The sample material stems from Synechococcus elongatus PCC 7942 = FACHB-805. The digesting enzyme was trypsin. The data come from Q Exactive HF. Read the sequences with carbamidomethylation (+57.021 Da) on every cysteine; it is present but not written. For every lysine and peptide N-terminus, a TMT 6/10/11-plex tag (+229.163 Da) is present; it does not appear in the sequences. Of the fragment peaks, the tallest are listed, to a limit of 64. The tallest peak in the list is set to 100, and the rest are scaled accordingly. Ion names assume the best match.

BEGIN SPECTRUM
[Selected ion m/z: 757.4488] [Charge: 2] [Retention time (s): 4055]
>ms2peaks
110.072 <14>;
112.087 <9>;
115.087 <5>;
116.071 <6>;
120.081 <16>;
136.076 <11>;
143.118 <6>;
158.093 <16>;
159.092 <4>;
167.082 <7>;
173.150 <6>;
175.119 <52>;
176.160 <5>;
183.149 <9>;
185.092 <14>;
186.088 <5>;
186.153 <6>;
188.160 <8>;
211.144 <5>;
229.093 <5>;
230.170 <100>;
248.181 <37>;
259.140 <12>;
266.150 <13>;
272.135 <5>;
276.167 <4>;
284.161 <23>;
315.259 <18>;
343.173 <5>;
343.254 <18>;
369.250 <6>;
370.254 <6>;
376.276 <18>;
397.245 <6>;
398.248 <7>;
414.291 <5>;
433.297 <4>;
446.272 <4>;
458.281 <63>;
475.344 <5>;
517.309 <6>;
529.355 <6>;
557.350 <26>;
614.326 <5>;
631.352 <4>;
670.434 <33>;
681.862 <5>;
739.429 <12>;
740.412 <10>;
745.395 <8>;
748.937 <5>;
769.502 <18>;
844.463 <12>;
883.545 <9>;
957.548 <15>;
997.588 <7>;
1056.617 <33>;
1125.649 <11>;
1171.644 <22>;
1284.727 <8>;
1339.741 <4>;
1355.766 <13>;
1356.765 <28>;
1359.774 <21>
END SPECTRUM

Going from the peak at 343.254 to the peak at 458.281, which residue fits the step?
A difference of 115.027 is observed; it matches aspartate (D), residue mass 115.027.

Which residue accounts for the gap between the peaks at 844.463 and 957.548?
It works out to 113.085, which fits leucine or isoleucine (L/I) (residue mass 113.084).

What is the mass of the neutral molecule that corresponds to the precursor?
M = (m/z − 1.00728) × 2 = 1512.883 Da.

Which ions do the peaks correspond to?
[(175.119, "y1+"), (276.167, "y2+"), (446.272, "y4+"), (517.309, "y5+"), (631.352, "y6+"), (745.395, "y7+"), (844.463, "y8+"), (957.548, "y9+"), (1056.617, "y10+"), (1171.644, "y11+"), (343.254, "b1+"), (458.281, "b2+"), (557.350, "b3+"), (670.434, "b4+"), (769.502, "b5+"), (883.545, "b6+"), (997.588, "b7+"), (1125.649, "b9+"), (158.093, "y1-NH3+"), (259.140, "y2-NH3+"), (614.326, "y6-NH3+"), (315.259, "a1+"), (529.355, "a3+"), (748.937, "precursor-NH3++"), (186.088, "int(NA)"), (229.093, "int(NN)"), (112.087, "immonium R-NH3"), (230.170, "intact tag")]

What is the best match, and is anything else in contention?
1. LDVLVNNAGITR (confidence 99%)

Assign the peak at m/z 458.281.
Identity of m/z 458.281: b2+ - the first 2 residues (LD), charge 1+.

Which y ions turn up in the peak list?
y1, y2, y4, y5, y6, y7, y8, y9, y10 and y11.

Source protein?
3-oxoacyl-[acyl-carrier-protein] reductase (Synpcc7942_0684, Q31QF3), residues 87 to 98.

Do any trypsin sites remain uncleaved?
No.